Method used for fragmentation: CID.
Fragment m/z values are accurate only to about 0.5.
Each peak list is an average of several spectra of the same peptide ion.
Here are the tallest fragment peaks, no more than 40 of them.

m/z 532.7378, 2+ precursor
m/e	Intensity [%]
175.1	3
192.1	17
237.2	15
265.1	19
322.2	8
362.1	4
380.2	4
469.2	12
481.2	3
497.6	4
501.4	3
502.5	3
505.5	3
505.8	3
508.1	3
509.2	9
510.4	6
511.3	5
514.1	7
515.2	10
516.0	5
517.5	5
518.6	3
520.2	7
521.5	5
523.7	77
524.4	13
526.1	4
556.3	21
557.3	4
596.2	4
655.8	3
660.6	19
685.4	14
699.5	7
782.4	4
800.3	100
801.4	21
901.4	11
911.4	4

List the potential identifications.
YTDESFFR (confidence 0.99)

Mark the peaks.
y1 175.1, a2 237.2, b2 265.1, y2 322.2, b3-H2O 362.1, b3 380.2, y3 469.2, a4 481.2, b4 509.2, precursor-H2O^2 523.7, y4 556.3, y4 iso1 557.3, b5 596.2, y5 685.4, y6-H2O 782.4, y6 800.3, y6 iso1 801.4, y7 901.4

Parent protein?
Uncharacterized calcium-binding protein C613.03 (SPCC613.03, O74903), residues 36 to 43.

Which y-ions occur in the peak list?
y1, y2, y3, y4, y5, y6 and y7.